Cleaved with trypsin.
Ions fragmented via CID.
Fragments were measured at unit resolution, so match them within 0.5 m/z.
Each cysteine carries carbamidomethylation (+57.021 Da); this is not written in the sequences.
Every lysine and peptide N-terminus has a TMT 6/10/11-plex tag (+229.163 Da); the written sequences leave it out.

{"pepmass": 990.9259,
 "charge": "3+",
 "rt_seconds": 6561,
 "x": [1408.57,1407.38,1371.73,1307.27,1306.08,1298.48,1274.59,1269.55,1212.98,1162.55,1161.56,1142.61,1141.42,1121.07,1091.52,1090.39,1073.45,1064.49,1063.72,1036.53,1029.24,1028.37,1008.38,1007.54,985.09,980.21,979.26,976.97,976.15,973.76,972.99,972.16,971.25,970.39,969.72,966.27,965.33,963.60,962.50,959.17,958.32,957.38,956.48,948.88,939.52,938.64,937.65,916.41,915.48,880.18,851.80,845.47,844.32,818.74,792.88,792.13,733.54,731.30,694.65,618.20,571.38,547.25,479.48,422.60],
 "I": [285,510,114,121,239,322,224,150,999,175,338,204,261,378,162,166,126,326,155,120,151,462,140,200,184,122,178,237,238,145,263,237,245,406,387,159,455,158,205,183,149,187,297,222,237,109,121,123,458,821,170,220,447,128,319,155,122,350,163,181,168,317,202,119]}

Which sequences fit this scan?
MADAIILAIAGGQELLAQTQKK
Estimated confidence: 99%
Other possibilities: nothing close

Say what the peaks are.
547.25 b3, 618.20 b4, 731.30 b5, 733.54 y2, 792.88 b14^2+, 844.32 b6, 845.47 b6 isotope, 851.80 y11^2+, 880.18 y12^2+, 915.48 y13^2+, 962.50 y4, 963.60 y4 isotope, 985.09 prec-H2O^3+, 1007.54 y15^2+, 1028.37 b8, 1029.24 b8 isotope, 1064.49 y16^2+, 1073.45 y5-NH3, 1090.39 y5, 1121.07 y17^2+, 1141.42 b9, 1142.61 b9 isotope, 1161.56 y6, 1162.55 y6 isotope, 1212.98 y19^2+, 1269.55 b11, 1274.59 y7, 1298.48 b21^2+, 1306.08 y21^2+

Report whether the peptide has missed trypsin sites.
Yes; the enzyme missed 1, after K21.

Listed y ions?
y2, y4, y5, y6, y7, y11, y12, y13, y15, y16, y17, y19 and y21.

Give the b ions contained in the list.
b3, b4, b5, b6, b8, b9, b11, b14 and b21.